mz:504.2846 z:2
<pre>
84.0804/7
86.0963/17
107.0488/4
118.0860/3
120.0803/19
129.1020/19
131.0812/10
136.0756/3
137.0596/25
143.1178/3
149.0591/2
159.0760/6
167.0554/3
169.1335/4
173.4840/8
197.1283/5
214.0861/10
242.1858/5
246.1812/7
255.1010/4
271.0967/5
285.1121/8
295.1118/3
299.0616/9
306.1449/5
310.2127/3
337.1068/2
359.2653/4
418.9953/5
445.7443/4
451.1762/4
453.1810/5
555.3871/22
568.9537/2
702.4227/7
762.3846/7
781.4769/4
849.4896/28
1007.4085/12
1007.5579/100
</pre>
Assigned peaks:
ion	m/z
y1	118.0860
y2	246.1812
y3	359.2653
y5	555.3871
y6	702.4227
y7	849.4896
b2	159.0760
b3	306.1449
b4	453.1810
b7	762.3846
b8^2	445.7443
a2	131.0812
precursor	1007.5579
int PVL	310.2127
immonium K-NH3	84.0804
immonium L/I	86.0963
immonium F	120.0803
Match: SAFM(ox)PVLKV
Confidence in the match: 99%
Elemental formula: C47H78N10O12S; Error: +2.5 ppm; Explained intensity: 63%; Bond coverage: 6 of 8; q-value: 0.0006; Protein: Protein transport protein Sec31A (SEC31A, O94979); Location: 1202-1210; Organism: Homo sapiens; Precursor neutral mass: 1006.555 Da

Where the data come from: This one is from Homo sapiens. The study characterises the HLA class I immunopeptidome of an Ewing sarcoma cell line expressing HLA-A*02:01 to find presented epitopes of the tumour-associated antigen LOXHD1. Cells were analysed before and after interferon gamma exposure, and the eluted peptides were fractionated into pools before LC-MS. Conditions of this sample: run type: fraction series; strain: SK-N-MC expressing HLA-A*02:01; material: cells; health: Ewing sarcoma; treatment: untreated; extract: HLA class I peptides (bb7.2 immunoprecipitation); fraction: 10. The peptides under study were measured in the absence of a protease digestion step. Spectra were acquired on Orbitrap Fusion.